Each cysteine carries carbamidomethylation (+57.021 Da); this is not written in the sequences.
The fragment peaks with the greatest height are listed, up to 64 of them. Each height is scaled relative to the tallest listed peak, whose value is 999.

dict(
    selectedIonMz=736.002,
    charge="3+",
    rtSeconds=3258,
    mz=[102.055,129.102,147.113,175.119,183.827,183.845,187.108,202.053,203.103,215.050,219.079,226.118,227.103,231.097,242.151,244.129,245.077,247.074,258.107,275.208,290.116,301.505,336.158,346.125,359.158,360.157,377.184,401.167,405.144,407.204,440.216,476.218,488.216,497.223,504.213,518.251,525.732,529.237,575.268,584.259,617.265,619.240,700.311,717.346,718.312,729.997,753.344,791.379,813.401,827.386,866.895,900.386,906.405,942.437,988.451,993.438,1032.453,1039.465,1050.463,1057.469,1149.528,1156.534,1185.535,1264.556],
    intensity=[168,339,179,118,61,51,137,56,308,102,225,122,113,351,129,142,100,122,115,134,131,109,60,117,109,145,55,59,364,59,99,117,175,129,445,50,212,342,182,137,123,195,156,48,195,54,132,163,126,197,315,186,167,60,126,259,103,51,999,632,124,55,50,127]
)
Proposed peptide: TEDKPEIEDVGSDEEEEKK 99%
Mods: none; Molecular formula: C90H144N22O42; Calculated monoisotopic mass: 2204.9808 Da; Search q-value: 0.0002; Protein match: Heat shock protein HSP 90-alpha (HSP90AA1, P11501); Protein positions: 248-266; Protein's organism: Gallus gallus; Residues the ladder does not order: T1-E2, P5-E6
Fragment matches:
147.113  y1
275.208  y2
791.379  y6
906.405  y7
993.438  y8
497.223  y8^2+
1050.463  y9
525.732  y9^2+
1149.528  y10
575.268  y10^2+
1264.556  y11
866.895  y15^2+
988.451  y17^2+
231.097  b2
346.125  b3
700.311  b6
813.401  b7
407.204  b7^2+
942.437  b8
1057.469  b9
529.237  b9^2+
1156.534  b10
129.102  y1-H2O
488.216  y8-H2O^2+
1032.453  y9-H2O
1039.465  b9-H2O
203.103  a2
729.997  precursor-H2O^3+
227.103  internal PE
244.129  internal DK
245.077  internal ED
359.158  internal DVGS
401.167  internal EDVG
584.259  internal PEIED
102.055  imm E

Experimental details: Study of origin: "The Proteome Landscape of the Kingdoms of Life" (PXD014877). Experimental condition: organism: Gallus gallus; fraction: high-pH fraction 7. Proteins were digested with trypsin. The fragmentation method was HCD, and the measurements were made on Q Exactive.